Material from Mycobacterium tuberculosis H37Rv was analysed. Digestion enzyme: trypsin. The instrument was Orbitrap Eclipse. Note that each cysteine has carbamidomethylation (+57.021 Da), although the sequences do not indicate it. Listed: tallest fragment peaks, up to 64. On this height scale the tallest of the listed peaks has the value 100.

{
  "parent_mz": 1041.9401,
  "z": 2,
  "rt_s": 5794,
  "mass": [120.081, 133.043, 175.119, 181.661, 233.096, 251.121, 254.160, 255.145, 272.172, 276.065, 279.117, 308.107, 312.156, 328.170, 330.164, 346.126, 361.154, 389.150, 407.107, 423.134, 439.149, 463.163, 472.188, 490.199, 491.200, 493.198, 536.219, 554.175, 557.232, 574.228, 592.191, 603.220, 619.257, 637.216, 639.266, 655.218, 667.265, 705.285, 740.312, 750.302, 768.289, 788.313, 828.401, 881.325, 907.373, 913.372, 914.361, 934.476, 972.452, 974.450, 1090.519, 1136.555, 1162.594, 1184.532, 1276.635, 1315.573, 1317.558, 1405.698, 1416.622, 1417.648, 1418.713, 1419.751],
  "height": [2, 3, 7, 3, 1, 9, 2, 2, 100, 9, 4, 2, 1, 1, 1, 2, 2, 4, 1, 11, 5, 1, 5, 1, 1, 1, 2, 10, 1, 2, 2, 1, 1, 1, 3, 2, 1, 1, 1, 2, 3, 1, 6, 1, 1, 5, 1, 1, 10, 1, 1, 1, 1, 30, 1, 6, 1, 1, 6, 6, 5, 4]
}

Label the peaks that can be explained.
imm. F = 120.081; imm. C(cam) = 133.043; y(1) = 175.119; internal-TM = 233.096; a(2) = 251.121; y(2)-H2O = 254.160; y(2)-NH3 = 255.145; y(2) = 272.172; internal-CD = 276.065; b(2) = 279.117; internal-FC = 308.107; internal-DIT-H2O = 312.156; internal-DIT = 330.164; internal-CDI = 389.150; internal-FCD = 423.134; b(3) = 439.149; internal-CDIT = 490.199; internal-FCDI = 536.219; b(4) = 554.175; internal-PSWAD = 557.232; a(5) = 639.266; b(5) = 667.265; b(6)-H2O = 750.302; y(7) = 828.401; y(9) = 972.452; y(11) = 1184.532; y(12) = 1315.573; y(13) = 1416.622

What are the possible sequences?
MFCDITMPDGSPSWADPR
How sure: secure, 99%

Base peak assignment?
m/z 272.172 is identified as y(2), representing the last 2 residues (PR), charge 1+.

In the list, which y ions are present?
y1, y2, y7, y9, y11, y12 and y13.

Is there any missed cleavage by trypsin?
It has none.

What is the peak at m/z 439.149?
m/z 439.149 is due to b(3), that is, the first 3 residues (MFC), charge 1+.